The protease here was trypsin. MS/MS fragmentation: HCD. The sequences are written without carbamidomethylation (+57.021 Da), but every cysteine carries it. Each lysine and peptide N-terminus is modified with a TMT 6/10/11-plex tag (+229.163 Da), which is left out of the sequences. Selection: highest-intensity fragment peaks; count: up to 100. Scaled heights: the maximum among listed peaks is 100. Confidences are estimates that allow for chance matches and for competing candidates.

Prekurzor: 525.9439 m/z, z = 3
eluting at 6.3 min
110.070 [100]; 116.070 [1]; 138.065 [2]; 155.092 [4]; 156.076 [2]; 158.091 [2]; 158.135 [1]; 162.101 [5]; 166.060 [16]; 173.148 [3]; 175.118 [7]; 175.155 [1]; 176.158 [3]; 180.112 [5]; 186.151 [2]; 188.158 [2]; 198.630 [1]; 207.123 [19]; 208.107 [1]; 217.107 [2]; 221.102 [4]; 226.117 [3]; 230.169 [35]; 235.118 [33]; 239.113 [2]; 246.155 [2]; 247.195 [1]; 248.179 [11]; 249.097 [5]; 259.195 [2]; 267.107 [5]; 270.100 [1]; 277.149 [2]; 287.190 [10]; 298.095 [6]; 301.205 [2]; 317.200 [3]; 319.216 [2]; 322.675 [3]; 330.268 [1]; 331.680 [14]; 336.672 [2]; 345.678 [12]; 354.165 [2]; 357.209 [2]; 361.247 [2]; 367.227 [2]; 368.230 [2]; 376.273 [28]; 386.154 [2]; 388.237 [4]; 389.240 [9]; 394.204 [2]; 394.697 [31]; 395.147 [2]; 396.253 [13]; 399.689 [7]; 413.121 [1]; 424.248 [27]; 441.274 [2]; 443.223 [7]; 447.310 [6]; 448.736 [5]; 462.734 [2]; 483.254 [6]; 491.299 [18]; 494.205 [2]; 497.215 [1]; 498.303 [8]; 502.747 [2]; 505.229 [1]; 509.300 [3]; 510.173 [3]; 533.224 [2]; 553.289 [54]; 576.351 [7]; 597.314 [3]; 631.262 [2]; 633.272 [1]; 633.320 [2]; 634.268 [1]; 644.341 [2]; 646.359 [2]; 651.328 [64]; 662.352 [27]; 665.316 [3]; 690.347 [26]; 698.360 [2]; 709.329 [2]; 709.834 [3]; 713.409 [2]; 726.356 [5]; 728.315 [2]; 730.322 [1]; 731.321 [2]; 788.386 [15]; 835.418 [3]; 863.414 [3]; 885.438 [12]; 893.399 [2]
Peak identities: 376.273 (y1 +K); 447.310 (y2 +A); 576.351 (y3 +E); 713.409 (y4 +H); 357.209 (y4(2+)); 597.314 (b3 +THE); 726.356 (b4 +E); 863.414 (b5 +H); 698.360 (a4); 835.418 (a5); 110.070 (immonium H); 230.169 (whole tag)
Top candidate: THEEHHEAK 95%
Modified residues: only the fixed ones | Molecular formula: C62[13C]8H108N18[15N]2O21 | Monoisotopic mass: 1574.8207 Da | Precursor mass error: -6.9 ppm | Bonds covered: 6 of 8 | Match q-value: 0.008